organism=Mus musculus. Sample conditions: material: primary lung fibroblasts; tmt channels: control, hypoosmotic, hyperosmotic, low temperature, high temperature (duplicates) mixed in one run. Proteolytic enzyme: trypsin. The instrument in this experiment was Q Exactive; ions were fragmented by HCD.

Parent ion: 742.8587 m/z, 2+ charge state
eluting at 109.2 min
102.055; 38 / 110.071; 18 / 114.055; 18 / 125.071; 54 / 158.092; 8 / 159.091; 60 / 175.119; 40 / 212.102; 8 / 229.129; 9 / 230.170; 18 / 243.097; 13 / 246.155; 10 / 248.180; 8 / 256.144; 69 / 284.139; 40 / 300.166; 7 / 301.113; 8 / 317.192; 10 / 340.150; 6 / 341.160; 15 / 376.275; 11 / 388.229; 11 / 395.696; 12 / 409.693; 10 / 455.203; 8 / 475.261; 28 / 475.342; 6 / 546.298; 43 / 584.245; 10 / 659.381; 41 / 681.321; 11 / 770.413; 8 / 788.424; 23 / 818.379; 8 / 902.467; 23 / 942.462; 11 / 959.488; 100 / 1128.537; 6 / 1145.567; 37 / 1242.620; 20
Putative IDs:
- (+42.01)-AEPWGNELASAAAR	very high
Elemental formula: C64H97N19O22
Monoisotopic mass: 1483.7056 Da
Precursor error: -1.8 ppm
Matched intensity: 82%
Cleavages seen: 13 of 13
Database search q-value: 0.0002
Taxon: Mus musculus
Observed mass: 1483.703 Da
Residues the ladder does not order: none
Identified fragments: 102.06 (imm E), 114.06 (b1), 158.09 (y1-NH3), 159.09 (imm W), 175.12 (y1), 229.13 (y2-NH3), 243.10 (b2), 246.16 (y2), 256.14 (PW-CO internal), 284.14 (PW internal), 300.17 (y3-NH3), 301.11 (GNE internal), 317.19 (y3), 340.15 (b3), 341.16 (PWG internal), 388.23 (y4), 455.20 (PWGN internal), 475.26 (y5), 546.30 (y6), 584.25 (PWGNE internal), 659.38 (y7), 770.41 (y8-H2O), 788.42 (y8), 902.47 (y9), 942.46 (y10-NH3), 959.49 (y10), 1128.54 (y11-NH3), 1145.57 (y11), 1242.62 (y12)